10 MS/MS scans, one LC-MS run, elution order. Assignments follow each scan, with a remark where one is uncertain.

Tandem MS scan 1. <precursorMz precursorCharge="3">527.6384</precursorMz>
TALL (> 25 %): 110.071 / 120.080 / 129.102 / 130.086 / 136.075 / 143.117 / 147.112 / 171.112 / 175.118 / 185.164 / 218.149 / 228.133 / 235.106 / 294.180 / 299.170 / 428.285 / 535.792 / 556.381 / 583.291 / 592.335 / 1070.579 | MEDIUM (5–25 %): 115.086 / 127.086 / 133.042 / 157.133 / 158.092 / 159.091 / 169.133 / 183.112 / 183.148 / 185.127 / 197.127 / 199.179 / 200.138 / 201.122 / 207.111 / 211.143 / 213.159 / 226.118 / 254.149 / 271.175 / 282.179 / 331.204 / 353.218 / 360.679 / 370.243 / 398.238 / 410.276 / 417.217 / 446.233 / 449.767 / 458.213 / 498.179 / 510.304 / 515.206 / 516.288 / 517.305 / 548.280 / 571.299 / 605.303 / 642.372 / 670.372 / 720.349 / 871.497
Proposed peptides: no peptide assigned
Observed mass: 1579.893 Da

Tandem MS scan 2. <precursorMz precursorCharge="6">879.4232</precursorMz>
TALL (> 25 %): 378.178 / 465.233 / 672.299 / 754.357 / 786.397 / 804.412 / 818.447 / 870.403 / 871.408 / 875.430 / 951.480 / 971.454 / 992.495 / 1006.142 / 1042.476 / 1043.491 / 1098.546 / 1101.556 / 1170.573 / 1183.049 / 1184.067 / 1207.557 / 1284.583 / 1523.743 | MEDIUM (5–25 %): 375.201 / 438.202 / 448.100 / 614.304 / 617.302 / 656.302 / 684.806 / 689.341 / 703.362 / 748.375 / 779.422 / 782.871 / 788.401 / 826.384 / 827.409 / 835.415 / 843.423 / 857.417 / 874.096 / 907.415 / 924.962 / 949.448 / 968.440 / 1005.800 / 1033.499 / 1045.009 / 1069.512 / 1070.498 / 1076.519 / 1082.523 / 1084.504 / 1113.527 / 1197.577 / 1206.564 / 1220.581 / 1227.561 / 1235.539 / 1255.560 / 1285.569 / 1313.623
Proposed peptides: none found
Observed mass: 5270.496 Da

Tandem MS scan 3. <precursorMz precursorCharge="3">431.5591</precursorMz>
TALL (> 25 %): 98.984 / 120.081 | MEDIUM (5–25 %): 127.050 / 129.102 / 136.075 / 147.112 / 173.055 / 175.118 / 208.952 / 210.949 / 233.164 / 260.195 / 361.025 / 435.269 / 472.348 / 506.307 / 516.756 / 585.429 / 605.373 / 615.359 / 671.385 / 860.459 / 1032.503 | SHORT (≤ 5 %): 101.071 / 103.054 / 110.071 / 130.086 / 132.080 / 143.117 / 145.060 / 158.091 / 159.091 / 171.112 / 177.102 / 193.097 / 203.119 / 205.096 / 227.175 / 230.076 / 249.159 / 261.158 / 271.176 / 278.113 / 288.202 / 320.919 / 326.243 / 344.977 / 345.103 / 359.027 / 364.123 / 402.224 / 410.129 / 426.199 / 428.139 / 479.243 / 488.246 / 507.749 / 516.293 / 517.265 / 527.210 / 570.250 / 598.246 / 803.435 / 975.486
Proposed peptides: unknown
Observed mass: 1291.655 Da

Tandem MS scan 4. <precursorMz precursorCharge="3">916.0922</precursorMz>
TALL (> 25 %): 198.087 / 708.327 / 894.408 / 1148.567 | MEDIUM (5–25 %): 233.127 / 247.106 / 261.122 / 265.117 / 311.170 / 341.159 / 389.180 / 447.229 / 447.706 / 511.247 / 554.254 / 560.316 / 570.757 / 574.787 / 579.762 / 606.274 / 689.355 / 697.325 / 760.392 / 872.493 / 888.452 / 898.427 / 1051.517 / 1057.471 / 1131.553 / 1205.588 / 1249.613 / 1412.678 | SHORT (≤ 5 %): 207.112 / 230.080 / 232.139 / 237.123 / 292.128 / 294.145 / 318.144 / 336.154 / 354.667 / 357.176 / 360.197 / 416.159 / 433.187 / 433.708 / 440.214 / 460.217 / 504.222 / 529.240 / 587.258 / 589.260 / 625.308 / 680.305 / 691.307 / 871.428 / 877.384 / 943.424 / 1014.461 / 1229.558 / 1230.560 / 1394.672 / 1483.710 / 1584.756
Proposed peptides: no peptide assigned
Observed mass: 2745.255 Da

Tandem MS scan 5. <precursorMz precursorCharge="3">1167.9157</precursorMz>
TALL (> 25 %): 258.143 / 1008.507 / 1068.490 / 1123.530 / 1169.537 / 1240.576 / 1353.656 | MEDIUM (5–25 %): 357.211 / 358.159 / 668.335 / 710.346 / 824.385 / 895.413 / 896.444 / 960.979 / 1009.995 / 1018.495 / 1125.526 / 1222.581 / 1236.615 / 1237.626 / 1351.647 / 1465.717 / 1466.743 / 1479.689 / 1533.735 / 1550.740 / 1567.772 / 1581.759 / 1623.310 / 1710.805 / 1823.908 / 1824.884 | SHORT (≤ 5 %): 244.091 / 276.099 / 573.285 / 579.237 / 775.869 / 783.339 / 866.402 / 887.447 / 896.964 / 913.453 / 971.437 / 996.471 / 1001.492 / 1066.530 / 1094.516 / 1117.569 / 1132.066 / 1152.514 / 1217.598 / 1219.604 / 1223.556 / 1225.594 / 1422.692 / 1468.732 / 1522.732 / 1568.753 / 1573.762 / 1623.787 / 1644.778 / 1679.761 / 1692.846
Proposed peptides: not identified
Observed mass: 3500.725 Da

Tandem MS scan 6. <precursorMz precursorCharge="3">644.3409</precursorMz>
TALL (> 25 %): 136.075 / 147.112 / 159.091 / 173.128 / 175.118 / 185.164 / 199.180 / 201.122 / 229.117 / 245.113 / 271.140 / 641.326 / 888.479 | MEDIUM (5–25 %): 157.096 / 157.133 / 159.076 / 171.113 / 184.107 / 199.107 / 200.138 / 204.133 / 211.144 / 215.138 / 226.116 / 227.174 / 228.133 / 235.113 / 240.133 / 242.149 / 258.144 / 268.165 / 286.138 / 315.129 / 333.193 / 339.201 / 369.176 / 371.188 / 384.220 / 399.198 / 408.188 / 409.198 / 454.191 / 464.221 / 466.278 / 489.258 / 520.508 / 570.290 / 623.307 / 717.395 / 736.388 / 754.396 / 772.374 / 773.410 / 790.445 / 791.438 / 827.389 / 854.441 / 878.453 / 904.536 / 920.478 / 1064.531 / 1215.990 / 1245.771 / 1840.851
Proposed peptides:
1) QADVGVALLSGFGNLNVEK, probability 90%
Share of listed intensity explained: 18%
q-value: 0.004
Source protein: Uncharacterized protein (PTTT1_LOCUS46320, A0A8J9SHG6)
Observed mass: 1930.001 Da
Stretches of unproven order: Q1-D3, V4-V6, S10-G11, G13-L15, N16-E18
Peak annotations: {"147.112": "y(1)", "258.144": "y(2)-H2O", "315.129": "b(3)", "454.191": "b(5)-NH3", "489.258": "y(4)", "570.290": "b(6)", "623.307": "b(7)-H2O", "641.326": "b(7)", "736.388": "b(8)-H2O", "754.396": "b(8)", "773.410": "y(7)", "920.478": "y(8)", "1064.531": "y(10)"}

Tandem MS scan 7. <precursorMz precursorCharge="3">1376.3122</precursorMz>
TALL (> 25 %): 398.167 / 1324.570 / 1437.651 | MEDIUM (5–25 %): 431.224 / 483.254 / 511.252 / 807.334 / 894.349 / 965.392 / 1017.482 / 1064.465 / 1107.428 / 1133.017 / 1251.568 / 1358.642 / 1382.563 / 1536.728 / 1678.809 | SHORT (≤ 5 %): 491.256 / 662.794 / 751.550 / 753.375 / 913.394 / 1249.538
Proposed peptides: unassigned
Observed mass: 4125.915 Da

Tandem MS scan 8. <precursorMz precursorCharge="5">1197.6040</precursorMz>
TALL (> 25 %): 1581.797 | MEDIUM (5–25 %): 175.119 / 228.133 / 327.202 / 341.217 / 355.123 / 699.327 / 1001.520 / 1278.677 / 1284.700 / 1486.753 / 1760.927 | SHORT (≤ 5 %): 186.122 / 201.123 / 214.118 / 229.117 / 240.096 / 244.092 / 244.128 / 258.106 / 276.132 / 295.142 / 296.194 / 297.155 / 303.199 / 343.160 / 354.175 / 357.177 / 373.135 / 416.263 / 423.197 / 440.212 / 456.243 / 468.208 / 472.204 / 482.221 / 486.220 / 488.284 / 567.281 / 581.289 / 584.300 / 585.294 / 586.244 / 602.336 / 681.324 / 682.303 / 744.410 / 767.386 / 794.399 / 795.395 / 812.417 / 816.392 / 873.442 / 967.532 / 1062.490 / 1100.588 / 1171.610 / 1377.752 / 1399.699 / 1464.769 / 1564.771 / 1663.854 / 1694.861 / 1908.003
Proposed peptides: no peptide assigned
Observed mass: 5982.984 Da
Some peaks fit a peptide that may have been co-isolated: VIQFFPAQSVPVDVYAFIQAR (2+), giving y(1) 175.119, b(3) 341.217, b(4) 488.284, y(8) 967.532, y(11) 1278.677, y(12) 1377.752, y(16) 1760.927, y(17) 1908.003

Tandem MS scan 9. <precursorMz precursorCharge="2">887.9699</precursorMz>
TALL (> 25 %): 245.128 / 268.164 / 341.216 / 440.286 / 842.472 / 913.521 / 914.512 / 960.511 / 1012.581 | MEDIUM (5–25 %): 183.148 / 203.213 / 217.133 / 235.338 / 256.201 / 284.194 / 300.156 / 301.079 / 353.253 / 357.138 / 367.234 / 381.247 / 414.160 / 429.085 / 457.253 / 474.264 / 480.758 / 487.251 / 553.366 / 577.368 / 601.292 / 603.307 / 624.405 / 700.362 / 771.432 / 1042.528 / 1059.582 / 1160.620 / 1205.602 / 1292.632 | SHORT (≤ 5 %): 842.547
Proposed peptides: not identified
Observed mass: 1773.925 Da

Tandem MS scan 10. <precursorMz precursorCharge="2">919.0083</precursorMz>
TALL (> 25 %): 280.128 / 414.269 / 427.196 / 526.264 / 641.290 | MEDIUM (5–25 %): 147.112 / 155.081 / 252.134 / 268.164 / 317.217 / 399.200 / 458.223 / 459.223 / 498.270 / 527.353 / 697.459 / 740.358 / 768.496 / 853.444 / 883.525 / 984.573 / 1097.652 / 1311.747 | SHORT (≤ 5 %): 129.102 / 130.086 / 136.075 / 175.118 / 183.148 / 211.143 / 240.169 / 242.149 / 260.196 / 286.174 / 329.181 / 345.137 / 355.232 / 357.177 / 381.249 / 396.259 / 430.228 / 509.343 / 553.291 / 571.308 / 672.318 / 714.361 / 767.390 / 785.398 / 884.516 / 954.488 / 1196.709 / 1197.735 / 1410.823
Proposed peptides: unidentified
Observed mass: 1836.002 Da

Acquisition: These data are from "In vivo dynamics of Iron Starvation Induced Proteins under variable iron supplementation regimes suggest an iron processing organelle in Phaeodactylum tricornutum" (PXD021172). Species: Phaeodactylum tricornutum. Conditions of this sample: material: cells. Digestion protease: trypsin. Data acquired on Q Exactive Plus.